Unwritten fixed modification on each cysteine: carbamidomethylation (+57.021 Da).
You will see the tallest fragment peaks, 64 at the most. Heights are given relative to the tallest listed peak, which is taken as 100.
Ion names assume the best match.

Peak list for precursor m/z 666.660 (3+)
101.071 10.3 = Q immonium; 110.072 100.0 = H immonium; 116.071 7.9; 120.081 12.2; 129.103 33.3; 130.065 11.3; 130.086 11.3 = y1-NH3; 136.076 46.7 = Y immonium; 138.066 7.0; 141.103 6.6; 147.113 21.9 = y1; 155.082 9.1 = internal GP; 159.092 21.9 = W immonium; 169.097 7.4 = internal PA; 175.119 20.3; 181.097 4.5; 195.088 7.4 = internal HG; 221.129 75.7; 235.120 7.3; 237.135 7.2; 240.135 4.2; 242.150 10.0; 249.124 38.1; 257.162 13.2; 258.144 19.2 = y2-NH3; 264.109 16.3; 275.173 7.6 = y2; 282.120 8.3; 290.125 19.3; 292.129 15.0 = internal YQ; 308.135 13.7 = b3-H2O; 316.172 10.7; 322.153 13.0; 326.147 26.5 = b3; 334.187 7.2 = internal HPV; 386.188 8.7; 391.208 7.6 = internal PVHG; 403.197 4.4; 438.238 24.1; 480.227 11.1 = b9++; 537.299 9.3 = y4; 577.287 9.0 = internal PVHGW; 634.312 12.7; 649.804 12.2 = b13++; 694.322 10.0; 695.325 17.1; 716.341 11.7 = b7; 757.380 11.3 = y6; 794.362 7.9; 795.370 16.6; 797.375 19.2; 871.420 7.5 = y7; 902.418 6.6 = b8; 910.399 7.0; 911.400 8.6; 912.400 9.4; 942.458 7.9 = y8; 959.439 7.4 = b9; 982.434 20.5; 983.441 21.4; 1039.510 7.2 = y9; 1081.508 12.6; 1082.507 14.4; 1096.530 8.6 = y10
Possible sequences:
1. STHPVHGWGPANGYVYQK | 99%
Mods: none; From protein: Methylenetetrahydrofolate reductase 1 (NCU07690, Q7S830); Species: Neurospora crassa; Neutral mass: 1996.958 Da; Stretches of unproven order: S1-H3, P4-G7, V15-Y16

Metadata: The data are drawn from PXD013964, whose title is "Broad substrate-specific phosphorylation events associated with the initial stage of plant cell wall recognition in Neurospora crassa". The sample derives from Neurospora crassa. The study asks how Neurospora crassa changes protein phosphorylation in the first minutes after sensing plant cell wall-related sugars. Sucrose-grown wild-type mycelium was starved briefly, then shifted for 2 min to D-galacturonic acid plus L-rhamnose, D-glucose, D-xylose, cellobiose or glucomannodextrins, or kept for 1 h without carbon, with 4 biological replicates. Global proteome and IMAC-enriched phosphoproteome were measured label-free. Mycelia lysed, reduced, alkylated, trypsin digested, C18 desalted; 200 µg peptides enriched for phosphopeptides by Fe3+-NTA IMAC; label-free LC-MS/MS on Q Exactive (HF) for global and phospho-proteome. The proteins underwent trypsin digestion.